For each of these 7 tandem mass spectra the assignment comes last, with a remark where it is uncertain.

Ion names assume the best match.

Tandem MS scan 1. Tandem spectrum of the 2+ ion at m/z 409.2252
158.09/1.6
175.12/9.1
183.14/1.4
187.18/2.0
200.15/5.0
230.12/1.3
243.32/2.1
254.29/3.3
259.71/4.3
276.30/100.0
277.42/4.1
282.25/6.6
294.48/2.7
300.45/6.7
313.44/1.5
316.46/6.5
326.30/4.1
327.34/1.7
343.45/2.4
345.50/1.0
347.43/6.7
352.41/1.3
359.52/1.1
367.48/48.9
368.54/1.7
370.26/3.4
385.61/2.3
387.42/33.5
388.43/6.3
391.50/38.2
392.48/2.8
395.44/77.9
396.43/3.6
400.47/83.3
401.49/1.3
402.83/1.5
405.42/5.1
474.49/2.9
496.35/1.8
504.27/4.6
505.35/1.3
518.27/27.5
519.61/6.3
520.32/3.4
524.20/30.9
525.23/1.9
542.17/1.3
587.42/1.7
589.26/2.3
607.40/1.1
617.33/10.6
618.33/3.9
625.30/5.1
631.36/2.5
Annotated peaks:
175.12 → y1 +R
276.30 → y2 +T
405.42 → y3 +E
518.27 → y4 +I
631.36 → y5 +L
300.45 → b3 +EGL
282.25 → b3-H2O
395.44 → b4-H2O
400.47 → precursor-H2O++
396.43 → b4-H2O isotope
Candidate peptides:
1) EGLIETR, moderate
Measured neutral mass: 816.436 Da

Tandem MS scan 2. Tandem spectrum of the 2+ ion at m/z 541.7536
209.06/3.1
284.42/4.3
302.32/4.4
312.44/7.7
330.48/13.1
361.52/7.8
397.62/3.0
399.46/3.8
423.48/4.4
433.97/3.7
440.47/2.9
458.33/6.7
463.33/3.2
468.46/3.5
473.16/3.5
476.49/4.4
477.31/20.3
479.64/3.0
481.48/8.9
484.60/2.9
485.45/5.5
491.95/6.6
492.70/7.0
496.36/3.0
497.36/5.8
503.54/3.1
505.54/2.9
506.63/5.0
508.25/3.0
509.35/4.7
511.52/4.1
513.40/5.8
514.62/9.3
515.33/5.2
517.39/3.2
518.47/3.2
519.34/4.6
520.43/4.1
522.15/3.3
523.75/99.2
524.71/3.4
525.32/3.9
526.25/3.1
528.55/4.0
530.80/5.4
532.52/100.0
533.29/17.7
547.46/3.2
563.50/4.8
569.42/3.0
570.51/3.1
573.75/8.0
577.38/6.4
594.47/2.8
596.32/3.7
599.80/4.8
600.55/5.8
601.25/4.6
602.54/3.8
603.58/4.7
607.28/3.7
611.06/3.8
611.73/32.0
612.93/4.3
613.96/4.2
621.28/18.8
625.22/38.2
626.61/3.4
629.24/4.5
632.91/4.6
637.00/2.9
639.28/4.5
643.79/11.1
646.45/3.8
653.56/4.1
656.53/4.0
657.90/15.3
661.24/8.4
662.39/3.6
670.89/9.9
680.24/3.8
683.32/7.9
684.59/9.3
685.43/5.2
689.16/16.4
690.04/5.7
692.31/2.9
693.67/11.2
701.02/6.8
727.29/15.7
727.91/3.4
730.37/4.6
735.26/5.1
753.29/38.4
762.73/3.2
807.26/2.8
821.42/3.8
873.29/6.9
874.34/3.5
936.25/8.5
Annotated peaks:
625.22 → y5
753.29 → y6 +Q
477.31 → y8++ +SL
807.26 → b7
936.25 → b8 +E
735.26 → y6-H2O
532.52 → precursor-H2O++
Candidate peptides:
1) [Acetyl]-SSLQSDFEK, moderate
Measured neutral mass: 1081.493 Da

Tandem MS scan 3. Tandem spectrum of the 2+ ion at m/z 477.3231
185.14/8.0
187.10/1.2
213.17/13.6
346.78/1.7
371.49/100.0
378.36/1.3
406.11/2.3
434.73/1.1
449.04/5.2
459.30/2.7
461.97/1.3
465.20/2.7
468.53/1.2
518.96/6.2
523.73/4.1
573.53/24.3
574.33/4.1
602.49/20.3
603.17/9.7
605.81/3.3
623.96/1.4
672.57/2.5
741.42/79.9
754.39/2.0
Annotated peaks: none
Candidate peptides: no reliable match
Measured neutral mass: 952.632 Da

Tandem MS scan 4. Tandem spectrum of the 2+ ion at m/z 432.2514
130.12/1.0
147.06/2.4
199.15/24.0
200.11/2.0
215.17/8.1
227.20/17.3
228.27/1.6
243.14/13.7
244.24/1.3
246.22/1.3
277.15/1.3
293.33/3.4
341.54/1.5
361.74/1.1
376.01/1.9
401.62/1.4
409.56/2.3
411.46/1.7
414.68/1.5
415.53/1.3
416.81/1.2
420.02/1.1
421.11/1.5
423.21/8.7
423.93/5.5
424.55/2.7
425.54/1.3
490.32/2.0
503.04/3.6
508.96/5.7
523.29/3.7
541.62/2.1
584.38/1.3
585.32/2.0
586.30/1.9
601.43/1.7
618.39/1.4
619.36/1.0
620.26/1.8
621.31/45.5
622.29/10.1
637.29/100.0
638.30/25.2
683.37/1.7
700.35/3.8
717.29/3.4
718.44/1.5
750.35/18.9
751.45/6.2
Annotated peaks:
147.06 → y1 +K
523.29 → y4 +NYV
637.29 → y5 +N
750.35 → y6 +L
227.20 → b2 +LL
717.29 → b6
700.35 → b6-NH3
199.15 → a2
423.21 → precursor-H2O++
638.30 → y5 isotope
718.44 → b6 isotope
751.45 → y6 isotope
Candidate peptides:
1) LLNNYVK, high
Elemental formula: C40H66N10O11
Backbone bonds with an ion: 4 of 6
Measured neutral mass: 862.488 Da

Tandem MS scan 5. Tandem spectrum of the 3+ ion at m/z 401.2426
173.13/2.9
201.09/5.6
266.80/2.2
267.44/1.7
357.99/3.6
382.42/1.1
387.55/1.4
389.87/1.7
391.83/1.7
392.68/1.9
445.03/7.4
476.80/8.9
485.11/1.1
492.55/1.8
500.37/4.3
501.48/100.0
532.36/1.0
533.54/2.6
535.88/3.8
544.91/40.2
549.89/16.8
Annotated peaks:
266.80 → y5++
445.03 → y8++ +DKL
501.48 → y9++ +L
544.91 → y10++ +S
201.09 → b2 +LS
535.88 → y10-H2O++
173.13 → a2
Candidate peptides:
1) LSLDKLNLTGK, high
Elemental formula: C53H96N14O17
Backbone bonds with an ion: 4 of 10
Measured neutral mass: 1200.706 Da

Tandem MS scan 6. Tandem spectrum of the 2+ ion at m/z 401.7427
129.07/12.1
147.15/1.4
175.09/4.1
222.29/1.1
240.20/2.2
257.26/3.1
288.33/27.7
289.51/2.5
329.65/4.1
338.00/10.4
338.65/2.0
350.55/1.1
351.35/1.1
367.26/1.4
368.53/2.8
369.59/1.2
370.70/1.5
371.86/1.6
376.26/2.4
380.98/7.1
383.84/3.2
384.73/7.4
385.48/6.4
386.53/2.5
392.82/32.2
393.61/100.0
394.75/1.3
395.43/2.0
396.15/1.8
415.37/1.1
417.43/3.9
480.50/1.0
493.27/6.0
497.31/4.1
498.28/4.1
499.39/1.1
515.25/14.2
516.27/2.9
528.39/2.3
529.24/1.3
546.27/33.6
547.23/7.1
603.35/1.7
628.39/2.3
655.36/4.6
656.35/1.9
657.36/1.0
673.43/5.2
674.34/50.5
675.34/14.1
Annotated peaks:
175.09 → y1 +R
288.33 → y2 +I
674.34 → y6
338.00 → y6++
515.25 → b5
628.39 → b6 +I
497.31 → b5-H2O
498.28 → b5-NH3
392.82 → precursor-H2O++
393.61 → precursor-NH3++
499.39 → b5-NH3 isotope
516.27 → b5 isotope
675.34 → y6 isotope
Candidate peptides:
1) KAVSEIR, low
2) KTGEVLR, very low
3) KISGELR, very low
The evidence is split between these peptides.
Measured neutral mass: 801.471 Da

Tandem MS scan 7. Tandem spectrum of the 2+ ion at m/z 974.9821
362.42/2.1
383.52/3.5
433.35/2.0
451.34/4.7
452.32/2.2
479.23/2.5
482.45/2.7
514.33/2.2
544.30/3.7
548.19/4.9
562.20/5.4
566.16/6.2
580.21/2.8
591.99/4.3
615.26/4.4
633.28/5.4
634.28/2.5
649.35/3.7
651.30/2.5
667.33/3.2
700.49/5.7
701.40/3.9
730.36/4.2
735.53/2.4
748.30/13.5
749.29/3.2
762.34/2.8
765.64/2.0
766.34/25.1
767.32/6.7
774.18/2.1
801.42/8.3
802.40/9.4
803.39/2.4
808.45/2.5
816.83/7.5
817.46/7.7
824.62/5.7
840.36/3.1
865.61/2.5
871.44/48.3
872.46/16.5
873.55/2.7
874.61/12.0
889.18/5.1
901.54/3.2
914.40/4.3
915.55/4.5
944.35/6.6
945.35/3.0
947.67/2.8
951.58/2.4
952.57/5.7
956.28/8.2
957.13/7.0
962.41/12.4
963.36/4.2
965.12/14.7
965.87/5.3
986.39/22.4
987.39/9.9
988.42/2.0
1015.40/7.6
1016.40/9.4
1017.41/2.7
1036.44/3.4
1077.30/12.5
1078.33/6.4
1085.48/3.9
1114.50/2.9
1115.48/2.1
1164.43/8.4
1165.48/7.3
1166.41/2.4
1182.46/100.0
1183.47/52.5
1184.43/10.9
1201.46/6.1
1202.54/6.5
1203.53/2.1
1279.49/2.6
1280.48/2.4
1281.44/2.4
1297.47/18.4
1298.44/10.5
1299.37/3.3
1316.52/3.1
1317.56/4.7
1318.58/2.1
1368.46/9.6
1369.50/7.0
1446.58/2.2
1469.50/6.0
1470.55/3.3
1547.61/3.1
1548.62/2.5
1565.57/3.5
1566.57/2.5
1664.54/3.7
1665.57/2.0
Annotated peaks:
633.28 → y5
962.41 → y8 +SEL
1077.30 → y9 +D
1317.56 → y11-NH3
634.28 → y5 isotope
963.36 → y8 isotope
1078.33 → y9 isotope
1318.58 → y11-NH3 isotope
Candidate peptides:
1) WEGEIQEDSELLLLM[Oxidation]K, very low
Measured neutral mass: 1947.950 Da

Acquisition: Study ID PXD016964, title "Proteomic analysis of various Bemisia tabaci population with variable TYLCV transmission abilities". Species: Bemisia tabaci. Sample conditions: material: whole adult insects; medium: cotton seedlings. The digestion used trypsin. Acquisition was done on LTQ Orbitrap Velos. Fragment m/z values are accurate only to about 0.5.